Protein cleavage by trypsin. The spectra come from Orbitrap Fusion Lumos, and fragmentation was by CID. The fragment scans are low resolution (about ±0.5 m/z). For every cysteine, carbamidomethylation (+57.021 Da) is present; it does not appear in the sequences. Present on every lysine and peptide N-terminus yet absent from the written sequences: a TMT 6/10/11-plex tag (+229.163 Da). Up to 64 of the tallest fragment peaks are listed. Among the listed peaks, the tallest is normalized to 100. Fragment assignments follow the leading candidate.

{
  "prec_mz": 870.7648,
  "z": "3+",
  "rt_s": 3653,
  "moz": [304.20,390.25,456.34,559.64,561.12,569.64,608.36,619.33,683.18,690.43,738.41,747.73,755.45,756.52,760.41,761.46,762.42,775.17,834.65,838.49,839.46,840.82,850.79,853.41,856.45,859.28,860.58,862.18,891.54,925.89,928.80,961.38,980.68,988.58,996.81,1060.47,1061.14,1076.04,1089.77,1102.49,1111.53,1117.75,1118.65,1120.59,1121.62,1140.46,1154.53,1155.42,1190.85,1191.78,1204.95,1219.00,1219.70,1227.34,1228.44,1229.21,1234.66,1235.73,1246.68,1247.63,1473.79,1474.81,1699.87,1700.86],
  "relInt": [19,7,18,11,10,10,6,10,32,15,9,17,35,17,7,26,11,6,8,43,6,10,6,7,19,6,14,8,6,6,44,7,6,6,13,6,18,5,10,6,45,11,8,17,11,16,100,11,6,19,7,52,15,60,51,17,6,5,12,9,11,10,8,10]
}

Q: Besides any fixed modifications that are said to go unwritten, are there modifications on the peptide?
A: The answer is no.

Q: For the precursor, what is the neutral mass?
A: 2609.273 Da [(m/z − 1.00728) × 3].

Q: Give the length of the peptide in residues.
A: Residue count: 22.

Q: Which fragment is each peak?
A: 304.20 = y2+; 755.45 = y7+; 456.34 = y8++; 569.64 = y10++; 683.18 = y12++; 747.73 = y13++; 961.38 = y17++; 996.81 = y18++; 1060.47 = y20++; 1111.53 = y21++; 390.25 = b1+; 619.33 = b4+; 690.43 = b5+; 761.46 = b6+; 860.58 = b7+; 988.58 = b8+; 1117.75 = b9+; 1246.68 = b10+; 1473.79 = b12+; 1699.87 = b14+; 928.80 = b15++; 1089.77 = b19++; 1154.53 = b20++; 1219.00 = b21++; 1120.59 = y10-NH3+; 1234.66 = y11-NH3+; 738.41 = y7-NH3+ or y13-H2O++; 756.52 = y7+ M+1; 762.42 = b6+ M+1; 1118.65 = b9+ M+1; 1121.62 = y10-NH3+ M+1; 1235.73 = y11-NH3+ M+1; 1247.63 = b10+ M+1; 1474.81 = b12+ M+1; 1700.86 = b14+ M+1

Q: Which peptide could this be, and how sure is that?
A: CTGAAAVQEELNPERPPGAEER 0.99